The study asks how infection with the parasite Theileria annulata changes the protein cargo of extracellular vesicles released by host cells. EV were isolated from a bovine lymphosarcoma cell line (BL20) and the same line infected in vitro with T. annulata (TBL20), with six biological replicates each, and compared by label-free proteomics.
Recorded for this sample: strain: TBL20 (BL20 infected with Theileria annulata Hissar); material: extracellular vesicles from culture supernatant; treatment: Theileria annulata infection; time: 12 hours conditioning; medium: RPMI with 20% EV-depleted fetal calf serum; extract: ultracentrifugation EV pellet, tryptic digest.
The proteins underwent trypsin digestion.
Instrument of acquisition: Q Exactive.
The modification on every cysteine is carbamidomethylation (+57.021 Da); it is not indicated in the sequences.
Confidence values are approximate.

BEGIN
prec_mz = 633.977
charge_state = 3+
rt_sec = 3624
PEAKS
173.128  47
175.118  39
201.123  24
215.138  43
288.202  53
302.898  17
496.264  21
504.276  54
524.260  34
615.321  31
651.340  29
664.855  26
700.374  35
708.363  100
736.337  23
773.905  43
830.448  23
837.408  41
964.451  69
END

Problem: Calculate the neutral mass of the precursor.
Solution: 1898.909 Da [(m/z − 1.00728) × 3].

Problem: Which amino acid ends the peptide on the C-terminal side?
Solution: Arginine (R)

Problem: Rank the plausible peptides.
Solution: SIWHPDVEVEGFSELR, 99%

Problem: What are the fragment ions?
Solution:
175.118 → y1
288.202 → y2
504.276 → y4
651.340 → y5
708.363 → y6
837.408 → y7
201.123 → b2
524.260 → b4
736.337 → b6
964.451 → b8
173.128 → a2
496.264 → a4

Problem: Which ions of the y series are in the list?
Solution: y1, y2, y4, y5, y6 and y7.

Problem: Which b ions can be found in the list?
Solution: b2, b4, b6 and b8.